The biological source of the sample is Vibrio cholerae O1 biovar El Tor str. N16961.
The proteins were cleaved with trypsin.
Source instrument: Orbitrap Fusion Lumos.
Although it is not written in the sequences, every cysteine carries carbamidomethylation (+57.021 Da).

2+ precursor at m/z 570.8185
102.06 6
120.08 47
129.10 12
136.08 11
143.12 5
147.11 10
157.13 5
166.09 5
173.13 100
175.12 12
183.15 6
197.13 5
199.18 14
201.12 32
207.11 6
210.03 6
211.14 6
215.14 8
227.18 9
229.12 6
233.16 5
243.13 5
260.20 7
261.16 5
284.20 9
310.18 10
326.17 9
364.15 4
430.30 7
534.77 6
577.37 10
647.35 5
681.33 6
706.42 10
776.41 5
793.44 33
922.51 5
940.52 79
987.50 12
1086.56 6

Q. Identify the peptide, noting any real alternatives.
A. SIFSEFGLLK (almost certain, 99%)

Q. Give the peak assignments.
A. [(102.06, "Imm-E"), (120.08, "Imm-F"), (129.10, "y(1)-H2O"), (147.11, "y(1)"), (173.13, "a(2)"), (199.18, "internal-LL-CO"), (201.12, "b(2)"), (227.18, "internal-LL"), (233.16, "internal-IF-CO"), (260.20, "y(2)"), (261.16, "internal-IF"), (284.20, "internal-GLL"), (430.30, "y(4)"), (577.37, "y(5)"), (706.42, "y(6)"), (793.44, "y(7)"), (922.51, "y(8)-H2O"), (940.52, "y(8)")]